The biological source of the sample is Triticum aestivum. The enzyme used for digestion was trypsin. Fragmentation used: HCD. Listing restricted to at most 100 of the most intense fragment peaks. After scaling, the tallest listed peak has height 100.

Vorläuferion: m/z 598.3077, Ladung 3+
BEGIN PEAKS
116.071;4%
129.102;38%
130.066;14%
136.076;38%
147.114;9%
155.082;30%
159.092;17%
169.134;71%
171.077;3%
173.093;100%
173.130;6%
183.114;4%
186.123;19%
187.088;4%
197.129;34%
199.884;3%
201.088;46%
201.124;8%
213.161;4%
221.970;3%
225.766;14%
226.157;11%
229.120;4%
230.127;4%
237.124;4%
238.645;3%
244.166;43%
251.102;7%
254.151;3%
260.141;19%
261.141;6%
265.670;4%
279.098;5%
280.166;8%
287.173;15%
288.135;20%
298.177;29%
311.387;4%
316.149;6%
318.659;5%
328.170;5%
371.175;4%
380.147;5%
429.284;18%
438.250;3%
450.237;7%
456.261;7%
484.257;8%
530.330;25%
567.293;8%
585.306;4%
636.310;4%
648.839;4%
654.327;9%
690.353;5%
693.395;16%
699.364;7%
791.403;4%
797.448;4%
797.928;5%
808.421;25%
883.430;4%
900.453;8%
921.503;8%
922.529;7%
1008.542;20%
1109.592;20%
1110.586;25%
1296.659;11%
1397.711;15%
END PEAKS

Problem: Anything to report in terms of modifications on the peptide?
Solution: No, nothing to report.

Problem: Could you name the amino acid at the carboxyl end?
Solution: Lysine [K].

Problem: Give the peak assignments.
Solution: y1-18 = 129.10, imm(Y) = 136.08, y1 = 147.11, imm(W) = 159.09, PV-28 internal = 169.13, a2 = 173.09, VT-28 internal = 173.13, VT-18 internal = 183.11, GK internal = 186.12, PV internal = 197.13, b2 = 201.09, VT internal = 201.12, y2-18 = 226.16, LD internal = 229.12, y2 = 244.17, DY-28 internal = 251.10, TW-28 internal = 260.14, y5^2+ = 265.67, DY internal = 279.10, PVT-18 internal = 280.17, TGK internal = 287.17, TW internal = 288.14, PVT internal = 298.18, SLD internal = 316.15, DYT internal = 380.15, y4 = 429.28, YTGK internal = 450.24, PVTW internal = 484.26, y5 = 530.33, PVTWT internal = 585.31, y12-17^2+ = 690.35, y6 = 693.40, y7-17 = 791.40, y7 = 808.42, y8 = 921.50, y9 = 1008.54, y10 = 1109.59, y10 isotope = 1110.59

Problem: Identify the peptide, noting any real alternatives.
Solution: AEPVTWTSLDYTGKPK
Probability: 0.99
Runners-up: n/a

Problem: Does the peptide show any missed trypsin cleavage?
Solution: No missed cleavages.

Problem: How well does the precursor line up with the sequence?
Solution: Taking 598.3087 as the calculated m/z, the error equals -1.7 ppm.

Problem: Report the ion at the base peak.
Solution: What appears at m/z 173.093 is a2, namely the first 2 residues (AE), charge 1+, minus CO.

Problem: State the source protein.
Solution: Protein SGT1 homolog (A0A3B6GRW0), residues 302 to 317; the same sequence is also encoded elsewhere (other genes: 9).